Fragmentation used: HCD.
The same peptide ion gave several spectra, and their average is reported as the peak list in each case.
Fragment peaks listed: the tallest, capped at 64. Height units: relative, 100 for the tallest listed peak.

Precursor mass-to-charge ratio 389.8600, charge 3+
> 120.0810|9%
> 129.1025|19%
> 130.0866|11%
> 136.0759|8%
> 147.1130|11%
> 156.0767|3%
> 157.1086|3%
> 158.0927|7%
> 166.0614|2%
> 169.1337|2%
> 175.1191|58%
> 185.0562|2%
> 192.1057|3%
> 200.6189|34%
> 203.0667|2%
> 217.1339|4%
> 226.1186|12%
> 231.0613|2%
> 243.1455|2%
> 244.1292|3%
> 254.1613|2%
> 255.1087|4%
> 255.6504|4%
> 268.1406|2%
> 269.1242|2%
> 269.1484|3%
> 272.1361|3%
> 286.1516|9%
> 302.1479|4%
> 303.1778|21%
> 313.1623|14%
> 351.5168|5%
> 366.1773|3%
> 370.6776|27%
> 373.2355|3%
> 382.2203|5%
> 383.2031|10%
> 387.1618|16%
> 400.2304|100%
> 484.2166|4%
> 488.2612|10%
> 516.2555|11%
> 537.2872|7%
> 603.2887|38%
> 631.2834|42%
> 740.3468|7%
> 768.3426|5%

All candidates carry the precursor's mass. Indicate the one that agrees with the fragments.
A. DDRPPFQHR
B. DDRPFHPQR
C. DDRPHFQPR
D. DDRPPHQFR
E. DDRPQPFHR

B; DDRPFHPQR. Matched b and y ions: 4 for A, 11 for B, 7 for C, 4 for D and 4 for E.

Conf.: 0.99
Peaks accounted for:
175.12: y(1)
303.18: y(2)
400.23: y(3)
200.62: y(3)(2+)
537.29: y(4)
269.15: y(4)(2+)
351.52: y(8)(3+)
231.06: b(2)
387.16: b(3)
484.22: b(4)
631.28: b(5)
768.34: b(6)
157.11: y(1)-H2O
158.09: y(1)-NH3
286.15: y(2)-NH3
382.22: y(3)-H2O
383.20: y(3)-NH3
192.11: y(3)-NH3(2+)
203.07: a(2)
603.29: a(5)
740.35: a(6)
226.12: int PQ
254.16: int RP
272.14: int DR
516.26: int DRPF
120.08: Imm-F